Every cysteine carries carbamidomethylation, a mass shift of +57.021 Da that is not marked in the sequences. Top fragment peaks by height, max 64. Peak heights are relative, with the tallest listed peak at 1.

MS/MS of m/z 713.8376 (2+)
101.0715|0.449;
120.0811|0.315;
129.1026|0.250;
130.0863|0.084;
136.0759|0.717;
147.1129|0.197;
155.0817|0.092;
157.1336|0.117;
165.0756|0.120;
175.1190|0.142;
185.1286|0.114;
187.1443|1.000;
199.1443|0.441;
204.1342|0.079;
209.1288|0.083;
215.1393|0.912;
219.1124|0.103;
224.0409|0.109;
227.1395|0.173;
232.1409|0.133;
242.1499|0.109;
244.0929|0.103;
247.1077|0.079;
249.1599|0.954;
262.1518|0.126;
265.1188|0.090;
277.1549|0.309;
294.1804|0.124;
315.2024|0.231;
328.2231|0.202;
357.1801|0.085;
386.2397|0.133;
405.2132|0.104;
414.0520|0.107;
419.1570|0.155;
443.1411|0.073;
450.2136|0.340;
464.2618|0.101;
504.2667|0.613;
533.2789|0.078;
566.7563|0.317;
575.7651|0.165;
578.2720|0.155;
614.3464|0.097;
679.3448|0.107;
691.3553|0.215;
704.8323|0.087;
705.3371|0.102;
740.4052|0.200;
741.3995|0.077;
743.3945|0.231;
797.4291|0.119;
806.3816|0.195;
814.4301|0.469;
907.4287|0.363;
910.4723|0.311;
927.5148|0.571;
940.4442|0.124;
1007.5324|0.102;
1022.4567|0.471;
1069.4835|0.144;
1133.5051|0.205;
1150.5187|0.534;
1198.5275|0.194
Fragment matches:
* 175.1190 = y(1)
* 262.1518 = y(2)
* 450.2136 = y(4)
* 578.2720 = y(5)
* 691.3553 = y(6)
* 806.3816 = y(7)
* 907.4287 = y(8)
* 1022.4567 = y(9)
* 1150.5187 = y(10)
* 575.7651 = y(10)²⁺
* 277.1549 = b(2)
* 405.2132 = b(3)
* 566.7563 = y(10)-H2O²⁺
* 249.1599 = a(2)
* 704.8323 = p-H2O²⁺
* 357.1801 = internal LQD
* 101.0715 = immonium Q
* 136.0759 = immonium Y
* 705.3371 = p-H2O²⁺+i
Peptide call: YLQDTDLQGMSR
Est. probability: 99%
PTMs: none | Molecular formula: C59H95N17O22S | Calculated monoisotopic mass: 1425.6558 Da | Mass error: +3.4 ppm | Explained intensity: 38% | Cleavages seen: 9 of 11 | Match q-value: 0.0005 | From protein: Peptidase (WBGene00096502, A0A2A6B4N1) | Position in protein: 95-106 | Species: Pristionchus pacificus | Measured neutral mass: 1425.661 Da | Residues the ladder does not order: Y1-L2, G9-M10

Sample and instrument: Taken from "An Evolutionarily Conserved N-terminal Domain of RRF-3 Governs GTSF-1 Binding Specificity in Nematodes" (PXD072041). The study's record names Caenorhabditis briggsae and Pristionchus pacificus. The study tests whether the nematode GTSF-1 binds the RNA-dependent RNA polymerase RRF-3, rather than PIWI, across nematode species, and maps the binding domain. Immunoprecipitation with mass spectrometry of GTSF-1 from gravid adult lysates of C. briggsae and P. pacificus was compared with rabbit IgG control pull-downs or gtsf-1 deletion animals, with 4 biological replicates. Sample conditions: material: whole animals (gravid adults); genotype: wild type; treatment: IgG control (rabbit IgG); time: adult; extract: immunoprecipitation. Protein digestion was performed with trypsin. Instrument = Q Exactive Plus; fragmentation = HCD.